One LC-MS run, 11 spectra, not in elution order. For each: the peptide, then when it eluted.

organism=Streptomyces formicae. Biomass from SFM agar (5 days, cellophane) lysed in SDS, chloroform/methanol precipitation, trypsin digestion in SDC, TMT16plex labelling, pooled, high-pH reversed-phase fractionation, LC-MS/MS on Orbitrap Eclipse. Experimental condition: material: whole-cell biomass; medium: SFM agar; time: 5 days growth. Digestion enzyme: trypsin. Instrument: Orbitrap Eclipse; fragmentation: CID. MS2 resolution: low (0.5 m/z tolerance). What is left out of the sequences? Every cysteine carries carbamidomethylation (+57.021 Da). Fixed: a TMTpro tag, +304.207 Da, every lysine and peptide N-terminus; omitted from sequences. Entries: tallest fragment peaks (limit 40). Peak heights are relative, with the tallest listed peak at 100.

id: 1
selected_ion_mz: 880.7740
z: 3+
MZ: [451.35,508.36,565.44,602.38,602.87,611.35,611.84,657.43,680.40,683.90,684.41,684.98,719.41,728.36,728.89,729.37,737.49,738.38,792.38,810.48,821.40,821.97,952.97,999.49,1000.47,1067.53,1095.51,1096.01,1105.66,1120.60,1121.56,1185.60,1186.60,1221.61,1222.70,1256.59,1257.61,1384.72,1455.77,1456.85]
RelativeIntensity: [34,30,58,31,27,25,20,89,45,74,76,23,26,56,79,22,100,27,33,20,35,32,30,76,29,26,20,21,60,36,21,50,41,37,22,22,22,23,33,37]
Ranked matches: {"ATDAEGGTLTYAWDFGDGGK": 0.99}
What each peak is: y1 at 451.35 | y2 at 508.36 | y3 at 565.44 | y4 at 680.40 | y5 at 737.49 | y7 at 999.49 | y8 at 1185.60 | y9 at 1256.59 | b5 at 792.38 | b9 at 1120.60 | b10 at 1221.61 | b10++ at 611.35 | b11 at 1384.72 | b12 at 1455.77 | b12++ at 728.36 | b13++ at 821.40 | b19++ at 1095.51 | b10-H2O++ at 602.38 | b11-H2O++ at 683.90 | y5-H2O or b12-H2O++ at 719.41 | y5 iso1 at 738.38 | y7 iso1 at 1000.47 | b9 iso1 at 1121.56 | y8 iso1 at 1186.60 | b10 iso1 at 1222.70 | b12 iso1 at 1456.85
RT: 85.3 min

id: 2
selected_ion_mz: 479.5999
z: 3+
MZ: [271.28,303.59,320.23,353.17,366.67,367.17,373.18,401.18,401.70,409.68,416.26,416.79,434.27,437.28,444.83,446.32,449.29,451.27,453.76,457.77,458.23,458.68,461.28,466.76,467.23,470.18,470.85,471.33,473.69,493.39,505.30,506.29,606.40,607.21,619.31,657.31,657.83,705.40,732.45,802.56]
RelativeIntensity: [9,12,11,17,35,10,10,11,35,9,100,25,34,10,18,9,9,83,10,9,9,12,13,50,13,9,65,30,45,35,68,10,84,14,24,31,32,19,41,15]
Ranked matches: {"NAELVTACVR": 0.99}
What each peak is: y3 at 434.27 | y4 at 505.30 | y5 at 606.40 | y5++ at 303.59 | y6 at 705.40 | y6++ at 353.17 | y7++ at 409.68 | b3 at 619.31 | b4 at 732.45 | b6++ at 466.76 | b6-H2O++ at 457.77 | b7-H2O++ at 493.39 | b5++ or y3-H2O at 416.26 | prec-H2O+++ at 473.69 | y4 iso1 at 506.29 | y5 iso1 at 607.21
RT: 57.0 min

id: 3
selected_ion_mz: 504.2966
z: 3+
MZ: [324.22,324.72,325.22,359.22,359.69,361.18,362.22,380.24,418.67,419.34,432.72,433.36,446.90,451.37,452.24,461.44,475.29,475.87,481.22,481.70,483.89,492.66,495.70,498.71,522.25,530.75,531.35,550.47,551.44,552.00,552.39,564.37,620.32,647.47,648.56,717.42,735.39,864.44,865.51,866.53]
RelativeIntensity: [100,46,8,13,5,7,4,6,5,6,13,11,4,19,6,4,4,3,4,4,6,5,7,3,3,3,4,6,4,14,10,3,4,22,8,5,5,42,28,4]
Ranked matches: {"EADPFPVK": 0.99}
What each peak is: y1 at 451.37 | y2 at 550.47 | y3 at 647.47 | y3++ at 324.22 | b3 at 620.32 | b4 at 717.42 | b4++ at 359.22 | b5 at 864.44 | b5++ at 432.72 | y1 iso1 at 452.24 | y3 iso1 at 648.56 | b5 iso1 at 865.51
RT: 69.6 min

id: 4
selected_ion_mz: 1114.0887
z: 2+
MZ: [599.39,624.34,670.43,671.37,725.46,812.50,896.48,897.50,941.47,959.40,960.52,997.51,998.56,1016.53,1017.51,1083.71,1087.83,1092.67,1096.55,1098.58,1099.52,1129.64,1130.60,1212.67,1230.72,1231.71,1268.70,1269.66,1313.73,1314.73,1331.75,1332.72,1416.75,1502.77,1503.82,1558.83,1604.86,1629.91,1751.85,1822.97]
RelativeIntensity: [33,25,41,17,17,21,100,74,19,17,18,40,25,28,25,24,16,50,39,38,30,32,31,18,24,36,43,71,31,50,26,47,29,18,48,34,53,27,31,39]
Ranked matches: {"TAFTSFGLTTPEAPAGAAGR": 0.99}
What each peak is: y7 at 599.39 | y8 at 670.43 | y10 at 896.48 | y11 at 997.51 | y12 at 1098.58 | y14 at 1268.70 | y16 at 1502.77 | b3 at 624.34 | b4 at 725.46 | b5 at 812.50 | b6 at 959.40 | b7 at 1016.53 | b8 at 1129.64 | b9 at 1230.72 | b10 at 1331.75 | b6-H2O at 941.47 | b9-H2O at 1212.67 | b10-H2O at 1313.73 | y8 iso1 at 671.37 | y10 iso1 at 897.50 | y12 iso1 at 1099.52
RT: 80.6 min

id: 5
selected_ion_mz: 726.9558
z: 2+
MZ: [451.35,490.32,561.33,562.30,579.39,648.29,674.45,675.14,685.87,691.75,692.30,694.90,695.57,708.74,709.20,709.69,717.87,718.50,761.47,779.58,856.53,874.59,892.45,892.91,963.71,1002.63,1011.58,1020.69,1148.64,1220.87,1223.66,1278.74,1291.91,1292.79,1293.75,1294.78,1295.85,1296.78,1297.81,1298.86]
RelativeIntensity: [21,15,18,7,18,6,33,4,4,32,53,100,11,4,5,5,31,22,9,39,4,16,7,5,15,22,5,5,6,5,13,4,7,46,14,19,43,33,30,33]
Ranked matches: {"GQAISLQK": 0.99}
What each peak is: y1 at 451.35 | y2 at 579.39 | y3 at 692.30 | y4 at 779.58 | y5 at 892.45 | y6 at 963.71 | b2 at 490.32 | b3 at 561.33 | b4 at 674.45 | b5 at 761.47 | b6 at 874.59 | b7 at 1002.63 | b6-H2O at 856.53 | prec-H2O++ at 717.87
RT: 60.0 min

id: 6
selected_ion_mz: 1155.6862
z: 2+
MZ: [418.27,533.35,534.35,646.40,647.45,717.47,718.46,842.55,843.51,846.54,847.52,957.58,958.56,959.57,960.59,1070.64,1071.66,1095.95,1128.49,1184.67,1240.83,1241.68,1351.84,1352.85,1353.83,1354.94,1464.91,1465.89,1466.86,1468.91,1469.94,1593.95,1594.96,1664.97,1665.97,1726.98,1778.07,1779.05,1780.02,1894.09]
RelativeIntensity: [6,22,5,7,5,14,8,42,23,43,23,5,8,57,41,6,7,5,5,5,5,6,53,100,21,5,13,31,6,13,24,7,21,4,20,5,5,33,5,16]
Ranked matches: {"LDLAELPALLDGAELVVVR": 0.99}
What each peak is: y8 at 842.55 | y9 at 957.58 | y10 at 1070.64 | y13 at 1351.84 | y14 at 1464.91 | y15 at 1593.95 | y16 at 1664.97 | y17 at 1778.07 | b1 at 418.27 | b2 at 533.35 | b3 at 646.40 | b4 at 717.47 | b5 at 846.54 | b6 at 959.57 | b9 at 1240.83 | b11 at 1468.91 | b2 iso1 at 534.35 | b4 iso1 at 718.46 | y8 iso1 at 843.51 | b5 iso1 at 847.52 | b6 iso1 at 960.59
RT: 114.0 min

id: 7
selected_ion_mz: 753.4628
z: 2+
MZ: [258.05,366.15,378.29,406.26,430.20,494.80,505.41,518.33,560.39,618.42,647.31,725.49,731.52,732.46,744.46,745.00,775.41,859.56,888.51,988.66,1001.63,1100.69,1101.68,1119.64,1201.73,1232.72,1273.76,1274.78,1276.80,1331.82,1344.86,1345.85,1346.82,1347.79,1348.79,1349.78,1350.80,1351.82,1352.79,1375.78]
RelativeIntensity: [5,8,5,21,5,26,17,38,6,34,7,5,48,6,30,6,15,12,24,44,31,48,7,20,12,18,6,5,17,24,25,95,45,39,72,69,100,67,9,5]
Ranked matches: {"TVLIQEMIVR": 0.90, "GRRTIATITGR": 0.05}
The fragments do not clearly separate these candidates.
What each peak is (first sequence): y4 at 518.33 | y5 at 647.31 | y6 at 775.41 | y7 at 888.51 | y8 at 1001.63 | y9 at 1100.69 | b1 at 406.26 | b2 at 505.41 | b3 at 618.42 | b4 at 731.52 | b5 at 859.56 | b6 at 988.66 | b7 at 1119.64 | b8 at 1232.72 | b9 at 1331.82 | a1 at 378.29 | prec-H2O++ at 744.46 | b4 iso1 at 732.46
RT: 89.4 min

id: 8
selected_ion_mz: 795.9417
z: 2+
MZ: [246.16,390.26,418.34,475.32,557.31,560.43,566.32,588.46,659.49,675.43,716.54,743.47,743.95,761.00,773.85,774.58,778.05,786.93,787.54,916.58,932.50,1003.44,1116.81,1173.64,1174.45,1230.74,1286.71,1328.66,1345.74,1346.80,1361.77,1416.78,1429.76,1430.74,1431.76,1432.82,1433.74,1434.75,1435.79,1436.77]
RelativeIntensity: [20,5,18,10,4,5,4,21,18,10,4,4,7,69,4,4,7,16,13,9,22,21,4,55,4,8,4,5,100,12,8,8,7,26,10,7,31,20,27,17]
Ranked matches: {"LGLAGAENTVDAR": 0.99}
What each peak is: y2 at 246.16 | y6 at 675.43 | y9 at 932.50 | y10 at 1003.44 | y12 at 1173.64 | b1 at 418.34 | b2 at 475.32 | b3 at 588.46 | b4 at 659.49 | b5 at 716.54 | b6 at 787.54 | b7 at 916.58 | b10 at 1230.74 | b11 at 1345.74 | b12 at 1416.78 | b11-NH3 at 1328.66 | a1 at 390.26 | a3 at 560.43 | prec-H2O++ at 786.93 | y12 iso1 at 1174.45 | b11 iso1 at 1346.80
RT: 64.0 min

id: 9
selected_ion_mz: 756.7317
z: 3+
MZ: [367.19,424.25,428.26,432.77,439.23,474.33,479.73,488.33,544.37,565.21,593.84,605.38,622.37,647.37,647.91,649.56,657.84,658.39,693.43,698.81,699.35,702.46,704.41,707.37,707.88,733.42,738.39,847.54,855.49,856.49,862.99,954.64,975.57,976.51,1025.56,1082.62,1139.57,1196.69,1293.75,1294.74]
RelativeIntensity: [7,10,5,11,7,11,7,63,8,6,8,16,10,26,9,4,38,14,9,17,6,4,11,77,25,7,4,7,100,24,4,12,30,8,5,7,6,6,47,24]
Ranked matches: {"YHQNQPGGGAVPVDNVVGR": 0.99}
What each peak is: y5 at 544.37 | y8 at 855.49 | y8++ at 428.26 | y9 at 954.64 | y10 at 1025.56 | y11 at 1082.62 | y12 at 1139.57 | y13 at 1196.69 | y14 at 1293.75 | y14++ at 647.37 | b2 at 605.38 | b3 at 733.42 | b3++ at 367.19 | b4 at 847.54 | b4++ at 424.25 | b5 at 975.57 | b5++ at 488.33 | b8++ at 593.84 | b9++ at 622.37 | b10++ at 657.84 | b11++ at 707.37 | b14++ at 862.99 | y15-H2O++ at 702.46 | y8 iso1 at 856.49 | b5 iso1 at 976.51 | y14 iso1 at 1294.74
RT: 53.1 min

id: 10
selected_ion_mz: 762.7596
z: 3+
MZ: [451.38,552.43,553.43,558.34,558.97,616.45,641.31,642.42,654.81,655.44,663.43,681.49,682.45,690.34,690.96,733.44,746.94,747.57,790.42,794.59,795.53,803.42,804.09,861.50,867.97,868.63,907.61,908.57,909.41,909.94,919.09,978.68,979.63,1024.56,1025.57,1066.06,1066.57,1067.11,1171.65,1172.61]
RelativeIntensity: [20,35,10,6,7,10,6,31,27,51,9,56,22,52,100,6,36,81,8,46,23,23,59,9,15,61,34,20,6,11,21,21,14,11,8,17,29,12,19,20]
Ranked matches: {"DQLEAYFHALIETK": 0.99}
What each peak is: y1 at 451.38 | y2 at 552.43 | y3 at 681.49 | y4 at 794.59 | y5 at 907.61 | y6 at 978.68 | y7++ at 558.34 | b4 at 790.42 | b5 at 861.50 | b6 at 1024.56 | b7 at 1171.65 | b8++ at 654.81 | b9++ at 690.34 | b10++ at 746.94 | b11++ at 803.42 | b12++ at 867.97 | y3-H2O at 663.43 | y2 iso1 at 553.43 | y3 iso1 at 682.45 | y4 iso1 at 795.53 | y5 iso1 at 908.57 | y6 iso1 at 979.63 | b6 iso1 at 1025.57
RT: 98.6 min

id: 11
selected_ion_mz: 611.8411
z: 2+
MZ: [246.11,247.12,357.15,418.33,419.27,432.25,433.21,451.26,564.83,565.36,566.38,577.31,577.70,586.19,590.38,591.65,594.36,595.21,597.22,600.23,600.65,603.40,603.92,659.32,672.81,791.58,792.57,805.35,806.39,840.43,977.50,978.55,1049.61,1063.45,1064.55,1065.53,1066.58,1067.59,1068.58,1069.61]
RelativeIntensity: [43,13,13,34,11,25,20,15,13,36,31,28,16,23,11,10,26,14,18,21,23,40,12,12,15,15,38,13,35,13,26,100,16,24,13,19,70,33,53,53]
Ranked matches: {"LFPEGEAR": 0.90}
What each peak is: y2 at 246.11 | y4 at 432.25 | y7 at 805.35 | b1 at 418.33 | b2 at 565.36 | b4 at 791.58 | b6 at 977.50 | y3-H2O at 357.15 | b1 iso1 at 419.27
RT: 65.6 min